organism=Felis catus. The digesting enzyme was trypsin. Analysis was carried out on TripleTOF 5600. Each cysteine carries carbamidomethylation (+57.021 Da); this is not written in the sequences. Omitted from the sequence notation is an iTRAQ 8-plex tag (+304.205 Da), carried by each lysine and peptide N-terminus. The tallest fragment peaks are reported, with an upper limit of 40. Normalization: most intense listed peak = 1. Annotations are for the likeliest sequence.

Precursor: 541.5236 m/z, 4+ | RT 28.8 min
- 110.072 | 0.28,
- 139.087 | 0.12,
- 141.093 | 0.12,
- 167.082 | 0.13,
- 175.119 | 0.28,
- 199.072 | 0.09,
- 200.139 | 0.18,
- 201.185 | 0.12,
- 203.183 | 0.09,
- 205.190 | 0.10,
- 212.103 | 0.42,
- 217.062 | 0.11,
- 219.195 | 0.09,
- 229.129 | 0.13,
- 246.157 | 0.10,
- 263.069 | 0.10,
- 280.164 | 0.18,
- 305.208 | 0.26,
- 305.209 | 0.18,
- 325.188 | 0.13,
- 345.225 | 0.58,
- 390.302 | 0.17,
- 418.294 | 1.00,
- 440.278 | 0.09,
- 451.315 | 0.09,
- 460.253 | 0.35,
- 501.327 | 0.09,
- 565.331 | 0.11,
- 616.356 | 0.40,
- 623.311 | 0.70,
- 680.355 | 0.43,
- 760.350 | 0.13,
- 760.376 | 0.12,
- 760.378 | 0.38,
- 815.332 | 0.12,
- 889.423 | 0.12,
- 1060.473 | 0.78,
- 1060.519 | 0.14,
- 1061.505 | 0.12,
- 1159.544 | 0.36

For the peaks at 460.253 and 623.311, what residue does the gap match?
Subtraction gives 163.058, which matches the residue mass of tyrosine (Y) (163.063).

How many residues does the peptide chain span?
Its length is 16 residues.

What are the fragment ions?
110.072 → imm. H
175.119 → y1
212.103 → int. PN
229.129 → y2-NH3
246.157 → y2
263.069 → int. M[Oxidation]D
325.188 → int. PNI
345.225 → y3
390.302 → a1
418.294 → b1
460.253 → y4
565.331 → b2
616.356 → b3-CH4SO
623.311 → y5
680.355 → b3
760.376 → y6
889.423 → y7
1060.473 → y9
1159.544 → y10

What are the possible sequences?
IM[Oxidation]DPNIVGNEHYDVAR (0.99)

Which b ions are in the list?
b1, b2 and b3.

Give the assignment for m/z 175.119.
For m/z 175.119, the assignment is y1: the last residue (R), charge 1+.

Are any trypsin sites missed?
No.